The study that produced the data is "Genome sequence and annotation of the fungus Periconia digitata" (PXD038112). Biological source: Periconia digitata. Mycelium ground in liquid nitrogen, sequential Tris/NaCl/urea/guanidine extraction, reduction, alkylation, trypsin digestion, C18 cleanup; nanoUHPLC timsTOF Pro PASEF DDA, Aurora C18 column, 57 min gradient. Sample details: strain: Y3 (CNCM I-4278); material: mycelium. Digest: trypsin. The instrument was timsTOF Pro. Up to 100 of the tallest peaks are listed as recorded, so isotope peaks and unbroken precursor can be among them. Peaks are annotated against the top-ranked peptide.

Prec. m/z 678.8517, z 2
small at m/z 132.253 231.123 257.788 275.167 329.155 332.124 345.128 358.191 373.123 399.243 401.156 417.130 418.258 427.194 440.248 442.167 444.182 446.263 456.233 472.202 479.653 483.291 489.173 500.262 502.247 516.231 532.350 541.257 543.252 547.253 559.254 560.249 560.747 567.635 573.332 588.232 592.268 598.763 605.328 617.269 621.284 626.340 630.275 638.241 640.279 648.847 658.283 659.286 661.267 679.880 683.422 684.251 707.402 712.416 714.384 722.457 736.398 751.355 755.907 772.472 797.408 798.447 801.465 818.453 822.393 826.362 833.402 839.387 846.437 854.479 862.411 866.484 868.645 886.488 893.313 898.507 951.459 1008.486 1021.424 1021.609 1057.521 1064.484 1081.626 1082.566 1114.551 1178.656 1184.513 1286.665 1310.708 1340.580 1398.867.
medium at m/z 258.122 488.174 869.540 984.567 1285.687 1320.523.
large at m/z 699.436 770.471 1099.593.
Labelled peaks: {"699.436": "y7", "770.471": "y8 +A", "869.540": "y9 +V", "984.567": "y10 +D", "1099.593": "y11 +D", "258.122": "b2 +AW", "488.174": "b4 +DD", "658.283": "b6 +VA", "826.362": "b8 +PA", "1082.566": "y11-NH3", "440.248": "int(PALSA)", "489.173": "b4 isotope", "659.286": "b6 isotope"}
First choice: AWDDVAPALSALK (99%)
PTMs: none | Formula: C62H97N15O19 | Theoretical neutral mass: 1355.7085 Da | Matched intensity: 50% | Bond coverage: 6 of 12 | Species: Periconia digitata | Observed mass: 1355.689 Da | Order not fixed by the main ion series: A1-W2, P7-A8, L9-K13